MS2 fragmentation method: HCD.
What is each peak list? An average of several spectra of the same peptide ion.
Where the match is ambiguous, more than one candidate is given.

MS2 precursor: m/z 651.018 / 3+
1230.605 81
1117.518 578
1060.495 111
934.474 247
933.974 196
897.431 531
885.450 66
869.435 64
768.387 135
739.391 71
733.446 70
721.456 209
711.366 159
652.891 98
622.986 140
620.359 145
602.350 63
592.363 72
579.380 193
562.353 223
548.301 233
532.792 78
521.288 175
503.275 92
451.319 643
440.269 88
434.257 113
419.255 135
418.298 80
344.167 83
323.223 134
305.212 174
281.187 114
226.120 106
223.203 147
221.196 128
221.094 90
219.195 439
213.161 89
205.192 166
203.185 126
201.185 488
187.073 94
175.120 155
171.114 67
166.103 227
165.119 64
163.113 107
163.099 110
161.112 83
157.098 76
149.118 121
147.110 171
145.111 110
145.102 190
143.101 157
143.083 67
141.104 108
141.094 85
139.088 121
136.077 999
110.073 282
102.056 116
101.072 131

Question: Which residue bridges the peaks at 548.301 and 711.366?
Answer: The two peaks differ by 163.065; this matches tyrosine (Y), residue mass 163.063.

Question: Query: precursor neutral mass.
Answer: M = (m/z − 1.00728) × 3 = 1950.032 Da.

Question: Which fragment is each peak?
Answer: immonium Q (101.072), immonium E (102.056), immonium Y (136.077), cleaved tag (305.212), b1+ (419.255), y1+ (451.319), b2+ (548.301), y2-NH3+ (562.353), y2+ (579.380), b3+ (711.366), y4+ (721.456), b4+ (768.387), a5+ (869.435), b5+ (897.431), b6+ (1060.495), b7+ (1117.518), b8+ (1230.605)

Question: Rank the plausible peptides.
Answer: (+304.21)-NEYGEYGLAAQK(+304.21)
Confidence: 99%

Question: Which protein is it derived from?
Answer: Protein UshA (ushA, P07024), residues 49 to 60.

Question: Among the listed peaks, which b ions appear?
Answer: b1, b2, b3, b4, b5, b6, b7 and b8.

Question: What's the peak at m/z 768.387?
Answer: m/z 768.387 is due to b4+, that is, the first 4 residues (NEYG), charge 1+.